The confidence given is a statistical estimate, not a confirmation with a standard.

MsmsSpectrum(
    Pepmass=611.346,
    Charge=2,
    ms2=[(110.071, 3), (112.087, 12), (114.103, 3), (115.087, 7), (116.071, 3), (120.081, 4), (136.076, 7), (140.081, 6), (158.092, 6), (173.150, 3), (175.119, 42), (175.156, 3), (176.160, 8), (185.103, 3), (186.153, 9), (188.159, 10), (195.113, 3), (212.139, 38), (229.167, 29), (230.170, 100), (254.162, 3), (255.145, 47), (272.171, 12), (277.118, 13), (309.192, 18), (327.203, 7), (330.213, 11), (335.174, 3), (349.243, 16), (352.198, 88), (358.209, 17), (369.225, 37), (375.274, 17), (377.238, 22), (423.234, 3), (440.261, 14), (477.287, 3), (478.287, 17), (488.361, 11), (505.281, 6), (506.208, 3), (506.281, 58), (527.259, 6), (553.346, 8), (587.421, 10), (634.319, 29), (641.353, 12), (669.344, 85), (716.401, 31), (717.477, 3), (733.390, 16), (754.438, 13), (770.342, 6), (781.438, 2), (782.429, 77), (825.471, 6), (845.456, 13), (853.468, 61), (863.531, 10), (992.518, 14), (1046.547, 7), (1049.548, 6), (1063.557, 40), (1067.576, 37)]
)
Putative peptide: [+229.1629]-FEYLAPPR, almost certain, 99%
Molecular formula: C56[13C]4H89N12[15N]O14; Calculated mass: 1220.6756 Da; Bonds covered: 7 of 7; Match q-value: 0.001; From protein: Cyclin-dependent kinase 9 (CDK9, P50750); Location: 336-343; Taxon: Homo sapiens; Termini: one end was not made by the enzyme; Residues the ladder does not order: none
Fragment annotation:
112.087,imm. R-NH3
120.081,imm. F
136.076,imm. Y
158.092,y(1)-NH3
175.119,y(1)
195.113,int. PP
230.170,whole tag
254.162,y(2)-H2O
255.145,y(2)-NH3
272.171,y(2)
349.243,a(1)
352.198,y(3)-NH3
369.225,y(3)
377.238,b(1)
423.234,y(7)++
440.261,y(4)
478.287,a(2)
506.281,b(2)
553.346,y(5)
641.353,a(3)
669.344,b(3)
754.438,a(4)
782.429,b(4)
825.471,a(5)
845.456,y(7)
853.468,b(5)

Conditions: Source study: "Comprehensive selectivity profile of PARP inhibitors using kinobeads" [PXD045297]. Biological source: Homo sapiens. Kinobeads competition pull-down with PARP inhibitors (olaparib, talazoparib, niraparib) in a lysate mix of human cell lines and placenta, in a 9-point dose-response with TMT quantification. The aim is to find kinase off-targets of each inhibitor. Experimental condition: material: lysate mix of HEK293, K-562, HepG2 cells and placenta; method: kinobeads pull-down, TMT labelled. Protein cleavage by trypsin.